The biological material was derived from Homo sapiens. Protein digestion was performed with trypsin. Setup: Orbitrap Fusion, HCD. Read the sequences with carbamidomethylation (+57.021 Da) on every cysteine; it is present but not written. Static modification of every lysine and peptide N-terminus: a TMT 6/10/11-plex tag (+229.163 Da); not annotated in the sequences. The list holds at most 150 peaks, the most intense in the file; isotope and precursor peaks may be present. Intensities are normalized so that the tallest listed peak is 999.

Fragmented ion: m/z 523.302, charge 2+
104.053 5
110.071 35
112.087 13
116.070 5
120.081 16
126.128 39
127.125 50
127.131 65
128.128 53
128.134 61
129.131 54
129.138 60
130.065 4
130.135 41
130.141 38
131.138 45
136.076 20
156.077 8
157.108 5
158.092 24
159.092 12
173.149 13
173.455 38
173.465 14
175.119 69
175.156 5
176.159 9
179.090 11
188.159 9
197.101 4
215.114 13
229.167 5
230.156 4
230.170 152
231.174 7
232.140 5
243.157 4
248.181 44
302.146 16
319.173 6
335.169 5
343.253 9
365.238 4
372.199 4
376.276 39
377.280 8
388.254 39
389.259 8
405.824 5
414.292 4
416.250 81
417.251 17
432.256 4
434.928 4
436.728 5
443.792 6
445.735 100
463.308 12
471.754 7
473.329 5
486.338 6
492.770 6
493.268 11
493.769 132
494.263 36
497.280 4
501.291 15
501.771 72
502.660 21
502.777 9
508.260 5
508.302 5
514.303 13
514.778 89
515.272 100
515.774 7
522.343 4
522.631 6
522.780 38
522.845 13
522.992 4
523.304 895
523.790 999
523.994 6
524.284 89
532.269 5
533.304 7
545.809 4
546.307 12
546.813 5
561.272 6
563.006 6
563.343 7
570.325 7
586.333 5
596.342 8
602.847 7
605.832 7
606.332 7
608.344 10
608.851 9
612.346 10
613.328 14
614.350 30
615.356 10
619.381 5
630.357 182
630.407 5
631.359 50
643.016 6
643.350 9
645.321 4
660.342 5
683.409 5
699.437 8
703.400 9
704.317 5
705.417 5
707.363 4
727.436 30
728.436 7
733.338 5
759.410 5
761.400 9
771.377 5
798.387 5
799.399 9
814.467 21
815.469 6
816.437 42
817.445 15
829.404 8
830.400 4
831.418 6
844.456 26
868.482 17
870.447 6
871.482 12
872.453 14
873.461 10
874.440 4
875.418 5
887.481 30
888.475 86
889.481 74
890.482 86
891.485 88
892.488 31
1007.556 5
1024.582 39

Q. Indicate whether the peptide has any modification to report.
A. No, nothing to report.

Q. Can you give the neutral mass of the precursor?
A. 1044.589 Da [(m/z − 1.00728) × 2].

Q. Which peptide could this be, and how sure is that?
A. WPTLSGR
Probability: 0.99

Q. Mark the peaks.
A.
| m/z | ion |
|---|---|
| 175.119 | y1 |
| 232.140 | y2 |
| 319.173 | y3 |
| 432.256 | y4 |
| 533.304 | y5 |
| 630.357 | y6 |
| 416.250 | b1 |
| 614.350 | b3 |
| 727.436 | b4 |
| 814.467 | b5 |
| 871.482 | b6 |
| 157.108 | y1-H2O |
| 158.092 | y1-NH3 |
| 215.114 | y2-NH3 |
| 302.146 | y3-NH3 |
| 612.346 | y6-H2O |
| 613.328 | y6-NH3 |
| 596.342 | b3-H2O |
| 388.254 | a1 |
| 699.437 | a4 |
| 514.303 | p-H2O++ |
| 523.304 | p++ |
| 112.087 | imm. R-NH3 |
| 159.092 | imm. W |
| 230.170 | whole tag |
| 126.128 | tag reporter |
| 127.125 | tag reporter |
| 127.131 | tag reporter |
| 128.128 | tag reporter |
| 128.134 | tag reporter |
| 129.131 | tag reporter |
| 129.138 | tag reporter |
| 130.135 | tag reporter |
| 130.141 | tag reporter |
| 131.138 | tag reporter |
| 231.174 | whole tag M+1 |
| 389.259 | a1 M+1 |
| 417.251 | b1 M+1 |
| 615.356 | b3 M+1 |
| 631.359 | y6 M+1 |
| 728.436 | b4 M+1 |
| 815.469 | b5 M+1 |